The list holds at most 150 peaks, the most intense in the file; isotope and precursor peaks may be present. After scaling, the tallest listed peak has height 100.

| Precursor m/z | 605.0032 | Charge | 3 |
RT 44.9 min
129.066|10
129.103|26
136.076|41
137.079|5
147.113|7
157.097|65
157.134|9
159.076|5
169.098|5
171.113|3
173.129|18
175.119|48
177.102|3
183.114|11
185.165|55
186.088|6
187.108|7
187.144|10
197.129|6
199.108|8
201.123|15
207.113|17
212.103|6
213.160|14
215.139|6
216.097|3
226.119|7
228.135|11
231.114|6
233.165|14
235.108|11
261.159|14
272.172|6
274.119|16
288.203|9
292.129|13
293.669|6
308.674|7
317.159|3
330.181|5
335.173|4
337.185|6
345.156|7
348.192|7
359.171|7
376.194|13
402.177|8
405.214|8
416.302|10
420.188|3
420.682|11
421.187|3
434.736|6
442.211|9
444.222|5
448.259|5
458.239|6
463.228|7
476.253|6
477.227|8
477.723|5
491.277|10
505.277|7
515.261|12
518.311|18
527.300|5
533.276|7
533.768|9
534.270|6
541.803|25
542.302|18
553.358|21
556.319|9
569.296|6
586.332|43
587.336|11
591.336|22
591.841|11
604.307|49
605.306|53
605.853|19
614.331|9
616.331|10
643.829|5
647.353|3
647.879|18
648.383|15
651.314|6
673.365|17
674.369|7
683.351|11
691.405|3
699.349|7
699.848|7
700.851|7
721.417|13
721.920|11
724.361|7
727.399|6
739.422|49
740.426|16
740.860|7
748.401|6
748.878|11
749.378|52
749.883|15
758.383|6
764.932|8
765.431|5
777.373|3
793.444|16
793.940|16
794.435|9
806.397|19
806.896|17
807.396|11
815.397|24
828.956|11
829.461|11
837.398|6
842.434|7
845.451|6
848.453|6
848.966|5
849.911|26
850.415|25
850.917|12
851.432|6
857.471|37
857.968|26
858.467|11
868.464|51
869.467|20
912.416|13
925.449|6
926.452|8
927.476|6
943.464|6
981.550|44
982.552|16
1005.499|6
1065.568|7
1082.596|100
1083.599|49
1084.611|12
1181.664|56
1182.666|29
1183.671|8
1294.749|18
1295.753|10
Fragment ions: 175.12 [y1]; 288.20 [y2]; 416.30 [y3]; 553.36 [y4]; 739.42 [y6]; 868.46 [y7]; 434.74 [y7^2+]; 981.55 [y8]; 491.28 [y8^2+]; 1082.60 [y9]; 541.80 [y9^2+]; 1181.66 [y10]; 591.34 [y10^2+]; 1294.75 [y11]; 647.88 [y11^2+]; 721.42 [y12^2+]; 764.93 [y13^2+]; 793.44 [y14^2+]; 828.96 [y15^2+]; 857.47 [y16^2+]; 157.10 [b2]; 228.14 [b3]; 851.43 [y7-NH3]; 1065.57 [y9-NH3]; 614.33 [b7-H2O]; 129.10 [a2]; 129.07 [int(GA)]; 173.13 [int(VT-CO)]; 183.11 [int(VT-H2O)]; 185.17 [int(LV-CO)]; 186.09 [int(GAG)]; 187.14 [int(TL-CO)]; 197.13 [int(TL-H2O)]; 201.12 [int(VT)]; 207.11 [int(SF-CO)]; 213.16 [int(LV)]; 215.14 [int(TL)]; 216.10 [int(AGS)]; 233.17 [int(FL-CO)]; 235.11 [int(SF)]; 261.16 [int(FL)]; 274.12 [int(GSF-H2O)]; 292.13 [int(GSF)]; 330.18 [int(SFL-H2O)]; 348.19 [int(SFL)]; 405.21 [int(GSFL)]; 542.30 [y9^2+ 13C]; 591.84 [y10^2+ 13C]; 648.38 [y11^2+ 13C]; 721.92 [y12^2+ 13C]; 740.43 [y6 13C]; 765.43 [y13^2+ 13C]; 793.94 [y14^2+ 13C]; 794.44 [y14^2+ 13C2]; 829.46 [y15^2+ 13C]; 857.97 [y16^2+ 13C]; 858.47 [y16^2+ 13C2]; 869.47 [y7 13C]; 982.55 [y8 13C]; 1083.60 [y9 13C]; 1084.61 [y9 13C2]; 1182.67 [y10 13C]; 1183.67 [y10 13C2]; 1295.75 [y11 13C]
Interpretation: VGAGSFLVTLEGEHKLR
Conf.: confident
Runners-up: none close
Monoisotopic mass: 1811.9894 Da
Precursor error: -0.9 ppm
Matched intensity: 58%
Backbone bonds with an ion: 15 of 16
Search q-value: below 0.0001
Protein match: YbjN domain-containing protein (FRAAL0949, Q0RS50)
Organism: Frankia alni
Measured neutral mass: 1811.988 Da
Stretches of unproven order: G12-E13

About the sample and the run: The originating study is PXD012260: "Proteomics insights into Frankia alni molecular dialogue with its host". Organism of origin: Frankia alni ACN14a. Experimental condition: strain: ACN14a. The proteins were cleaved with trypsin. The measurements were made on Q Exactive.